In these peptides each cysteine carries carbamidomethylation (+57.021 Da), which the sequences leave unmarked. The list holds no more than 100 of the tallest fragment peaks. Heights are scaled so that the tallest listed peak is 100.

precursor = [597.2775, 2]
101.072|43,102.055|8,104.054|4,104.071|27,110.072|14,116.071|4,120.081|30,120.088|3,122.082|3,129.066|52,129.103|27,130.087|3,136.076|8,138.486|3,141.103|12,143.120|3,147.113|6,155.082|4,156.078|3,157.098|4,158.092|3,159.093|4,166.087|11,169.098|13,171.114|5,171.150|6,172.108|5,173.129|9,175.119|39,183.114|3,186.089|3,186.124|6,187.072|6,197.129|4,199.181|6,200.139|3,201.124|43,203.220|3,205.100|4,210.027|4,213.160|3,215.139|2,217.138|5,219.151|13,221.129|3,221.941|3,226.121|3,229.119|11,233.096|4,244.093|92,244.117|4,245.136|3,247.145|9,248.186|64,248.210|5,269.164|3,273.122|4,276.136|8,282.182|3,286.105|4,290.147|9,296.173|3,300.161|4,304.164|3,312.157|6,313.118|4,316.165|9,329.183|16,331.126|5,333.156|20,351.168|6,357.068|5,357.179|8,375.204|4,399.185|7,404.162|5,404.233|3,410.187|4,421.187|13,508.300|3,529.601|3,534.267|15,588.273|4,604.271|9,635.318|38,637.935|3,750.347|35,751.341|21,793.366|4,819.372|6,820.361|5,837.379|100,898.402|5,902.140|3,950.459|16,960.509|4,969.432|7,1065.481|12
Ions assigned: {"175.119": "y1", "290.147": "y2", "421.187": "y3", "534.267": "y4", "635.318": "y5", "750.347": "y6", "837.379": "y7", "950.459": "y8", "1065.481": "y9", "129.066": "b2", "244.093": "b3", "357.179": "b4", "158.092": "y1-NH3", "273.122": "y2-NH3", "404.162": "y3-NH3", "819.372": "y7-H2O", "820.361": "y7-NH3", "410.187": "y7-H2O^2", "101.072": "a2", "329.183": "a4", "588.273": "precursor-H2O^2", "173.129": "int. LS-CO", "183.114": "int. LS-H2O", "187.072": "int. AD", "197.129": "int. TL-H2O", "201.124": "int. LS", "215.139": "int. TL", "229.119": "int. DL", "104.054": "M immonium"}
Matches:
1. GADLSDTLMDR: high, 99%
Elemental formula: C47H80N14O20S
Error: +0.9 ppm
Bonds covered: 9 of 10
Measured neutral mass: 1192.540 Da
Order not fixed by the main ion series: G1-A2

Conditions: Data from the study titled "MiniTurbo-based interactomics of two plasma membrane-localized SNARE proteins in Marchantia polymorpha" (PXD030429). Taxon: Marchantia polymorpha. Enzyme: trypsin. Fragmentation: HCD; instrument: Q Exactive.